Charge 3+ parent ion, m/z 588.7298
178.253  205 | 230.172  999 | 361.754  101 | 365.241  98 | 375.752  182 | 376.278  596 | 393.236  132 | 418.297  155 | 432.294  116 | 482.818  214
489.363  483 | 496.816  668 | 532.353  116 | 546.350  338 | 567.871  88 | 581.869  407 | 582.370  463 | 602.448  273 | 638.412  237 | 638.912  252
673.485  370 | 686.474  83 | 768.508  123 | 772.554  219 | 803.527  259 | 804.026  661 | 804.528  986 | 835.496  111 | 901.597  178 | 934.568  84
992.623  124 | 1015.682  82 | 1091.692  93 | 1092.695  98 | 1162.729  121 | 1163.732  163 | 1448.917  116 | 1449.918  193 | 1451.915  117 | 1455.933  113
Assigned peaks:
cleaved tag: 230.172
a1: 365.241
b2²⁺: 375.752
y1: 376.278
b1: 393.236
b3²⁺: 432.294
y2: 489.363
b4²⁺: 496.816
b5²⁺: 546.350
b6²⁺: 581.869
b6²⁺ M+1: 582.370
y3: 602.448
b7²⁺: 638.412
b7²⁺ M+1: 638.912
y4: 673.485
y8²⁺: 686.474
y5: 772.554
y6: 901.597
b4: 992.623
b5: 1091.692
b5 M+1: 1092.695
b6: 1162.729
b6 M+1: 1163.732
Putative peptide: (+229.16)-YK(+229.16)IEVALLK(+229.16), 99%
Monoisotopic mass: 1763.1529 Da; Explained intensity: 64%; Bond coverage: 8 of 8; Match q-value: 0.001; Protein match: Putative RNA methylase (Dhaf_3242, B8G1K8); Position in protein: 138-146; Organism: Desulfitobacterium hafniense; Neutral mass: 1763.168 Da

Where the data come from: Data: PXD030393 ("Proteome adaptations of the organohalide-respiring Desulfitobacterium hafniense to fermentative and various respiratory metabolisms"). Organism(s): Desulfitobacterium hafniense DCB-2. Sample conditions: strain: DCB-2; material: cells; extract: OFF-Gel peptide fraction; fraction: 11. Enzyme: trypsin. Note that the data were acquired on Orbitrap Fusion Lumos with HCD fragmentation.